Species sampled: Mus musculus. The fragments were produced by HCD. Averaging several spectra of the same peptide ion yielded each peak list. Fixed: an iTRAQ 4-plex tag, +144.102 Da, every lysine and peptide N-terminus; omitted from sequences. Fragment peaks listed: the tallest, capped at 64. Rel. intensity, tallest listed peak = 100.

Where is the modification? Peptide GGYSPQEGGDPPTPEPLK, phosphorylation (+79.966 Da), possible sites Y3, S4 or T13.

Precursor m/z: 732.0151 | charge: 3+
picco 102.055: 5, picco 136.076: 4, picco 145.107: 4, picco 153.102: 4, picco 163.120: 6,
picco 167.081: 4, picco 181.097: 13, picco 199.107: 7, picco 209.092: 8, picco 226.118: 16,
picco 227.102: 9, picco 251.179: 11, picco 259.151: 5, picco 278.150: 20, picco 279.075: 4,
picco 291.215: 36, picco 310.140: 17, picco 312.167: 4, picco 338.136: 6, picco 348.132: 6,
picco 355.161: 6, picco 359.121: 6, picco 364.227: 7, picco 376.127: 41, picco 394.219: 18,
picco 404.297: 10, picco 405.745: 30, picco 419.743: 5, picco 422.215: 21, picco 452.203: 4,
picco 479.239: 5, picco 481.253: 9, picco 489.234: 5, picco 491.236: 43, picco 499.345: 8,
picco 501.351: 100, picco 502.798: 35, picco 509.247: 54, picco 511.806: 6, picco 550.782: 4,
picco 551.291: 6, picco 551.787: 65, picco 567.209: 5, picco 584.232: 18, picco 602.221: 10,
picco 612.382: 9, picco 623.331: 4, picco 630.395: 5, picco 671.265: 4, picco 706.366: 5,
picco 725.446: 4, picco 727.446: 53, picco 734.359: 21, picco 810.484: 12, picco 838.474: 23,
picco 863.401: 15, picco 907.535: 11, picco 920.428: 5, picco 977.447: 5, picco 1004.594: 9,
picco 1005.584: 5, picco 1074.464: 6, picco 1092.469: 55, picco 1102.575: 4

Assigned site T13: GGYSPQEGGDPPT[Phospho]PEPLK. The site that agrees with b4 at 509.247, y8²⁺ at 551.787 and b10 at 1092.469 is T13 and not S4. What is seen for b4 at 509.247, y8²⁺ at 551.787 and b10 at 1092.469 fits T13 and does not fit Y3.

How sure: near certain, 99%
Labelled peaks:
  102.055 E immonium
  136.076 Y immonium
  145.107 cleaved tag
  199.107 internal PE-CO
  209.092 internal PE-H2O
  226.118 internal PQ
  227.102 internal PE
  251.179 y3²⁺
  259.151 b2
  279.075 internal PT[Phospho]
  291.215 y1
  310.140 internal DPP
  355.161 internal PQE
  359.121 internal EGGD
  364.227 y5²⁺
  376.127 internal PPT[Phospho]
  394.219 a3
  404.297 y2
  405.745 y6-H3PO4²⁺
  422.215 b3
  481.253 a4
  491.236 b4-H2O
  501.351 y3
  502.798 y8-H3PO4²⁺
  509.247 b4
  551.787 y8²⁺
  584.232 internal PQEGGD
  602.221 internal PPT[Phospho]PE
  612.382 y4-H2O
  630.395 y4
  706.366 a6
  727.446 y5
  734.359 b6
  810.484 y6-H3PO4
  863.401 b7
  907.535 y7-H3PO4
  920.428 b8
  977.447 b9
  1004.594 y8-H3PO4
  1005.584 y8-H3PO4 iso1
  1074.464 b10-H2O
  1092.469 b10
  1102.575 y8